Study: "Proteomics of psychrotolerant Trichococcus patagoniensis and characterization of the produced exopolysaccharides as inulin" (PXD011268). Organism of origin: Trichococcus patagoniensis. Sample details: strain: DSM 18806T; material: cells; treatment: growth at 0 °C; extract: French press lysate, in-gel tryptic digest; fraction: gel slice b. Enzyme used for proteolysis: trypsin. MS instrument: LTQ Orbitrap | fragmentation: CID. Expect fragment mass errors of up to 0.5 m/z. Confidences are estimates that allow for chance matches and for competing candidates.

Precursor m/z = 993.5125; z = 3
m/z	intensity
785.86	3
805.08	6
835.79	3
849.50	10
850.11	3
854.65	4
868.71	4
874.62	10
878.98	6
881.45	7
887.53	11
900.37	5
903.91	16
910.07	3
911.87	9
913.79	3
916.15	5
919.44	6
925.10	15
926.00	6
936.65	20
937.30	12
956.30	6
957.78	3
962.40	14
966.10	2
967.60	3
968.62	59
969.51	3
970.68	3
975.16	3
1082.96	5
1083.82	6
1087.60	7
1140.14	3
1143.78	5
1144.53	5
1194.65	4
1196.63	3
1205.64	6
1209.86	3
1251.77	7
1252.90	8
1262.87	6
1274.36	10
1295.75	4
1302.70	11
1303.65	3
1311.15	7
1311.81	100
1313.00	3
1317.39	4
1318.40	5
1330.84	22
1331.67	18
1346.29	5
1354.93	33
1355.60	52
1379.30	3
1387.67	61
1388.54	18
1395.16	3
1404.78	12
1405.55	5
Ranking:
1. GLVSPDMLTNDIQMKKAMSIITDSAIEG	firm
Elemental formula: C126H216N32O44S3; Monoisotopic mass: 2977.4810 Da; Cleavages seen: 7 of 27; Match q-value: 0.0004; Source protein: Trigger factor (tig, A0A2T5ILQ5); Position in protein: 399-426; Species: Trichococcus patagoniensis; Residues whose order the peaks leave open: G1-L2, P5-D6, L8-I26
What each peak is: 1140.14 [y21(2+)]; 1205.64 [y22(2+)]; 1311.81 [y24(2+)]; 1355.60 [y25(2+)]; 903.91 [y25(3+)]; 1404.78 [y26(2+)]; 1387.67 [b26(2+)]; 968.62 [b27(3+)]; 1302.70 [y24-H2O(2+)]